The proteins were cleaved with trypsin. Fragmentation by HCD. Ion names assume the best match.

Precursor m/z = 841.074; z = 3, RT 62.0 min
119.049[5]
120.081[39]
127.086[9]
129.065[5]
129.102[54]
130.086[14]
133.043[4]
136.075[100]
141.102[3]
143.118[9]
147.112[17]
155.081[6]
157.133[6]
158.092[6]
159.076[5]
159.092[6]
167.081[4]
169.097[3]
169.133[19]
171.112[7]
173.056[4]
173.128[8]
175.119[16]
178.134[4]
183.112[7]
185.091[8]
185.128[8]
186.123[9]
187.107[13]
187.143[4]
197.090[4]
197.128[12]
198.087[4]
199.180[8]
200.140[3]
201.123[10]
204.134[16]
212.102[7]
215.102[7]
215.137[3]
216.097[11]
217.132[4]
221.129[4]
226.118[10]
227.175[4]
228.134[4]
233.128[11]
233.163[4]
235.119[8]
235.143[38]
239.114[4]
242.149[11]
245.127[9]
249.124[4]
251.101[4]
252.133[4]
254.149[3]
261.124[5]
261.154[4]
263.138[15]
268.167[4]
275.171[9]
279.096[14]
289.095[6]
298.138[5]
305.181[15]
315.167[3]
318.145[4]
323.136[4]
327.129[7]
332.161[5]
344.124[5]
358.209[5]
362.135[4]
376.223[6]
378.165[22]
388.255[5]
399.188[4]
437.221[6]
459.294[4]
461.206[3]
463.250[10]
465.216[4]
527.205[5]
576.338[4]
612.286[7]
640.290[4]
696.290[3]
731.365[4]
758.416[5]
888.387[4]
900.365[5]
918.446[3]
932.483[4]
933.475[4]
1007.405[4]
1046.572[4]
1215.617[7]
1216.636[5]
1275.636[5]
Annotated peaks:
120.081: imm. F
129.102: y1-18
130.086: y1-17
136.075: imm. Y
147.112: y1
186.123: y2-18
187.107: y2-17
204.134: y2
212.102: internal PGG
235.143: a2
245.127: b2-18
263.138: b2
305.181: y3
327.129: internal PGGD
358.209: y4-18
378.165: b3
463.250: y5
527.205: internal PGGDEA
576.338: y6
1215.617: y13
Ranking:
#1 VYDVTTFLDDHPGGDEALLSATGK (good)
Modified residues: none
Chemical formula: C111H169N27O40
Monoisotopic mass: 2520.2020 Da
Backbone bonds with an ion: 8 of 23
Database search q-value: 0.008
Observed mass: 2520.200 Da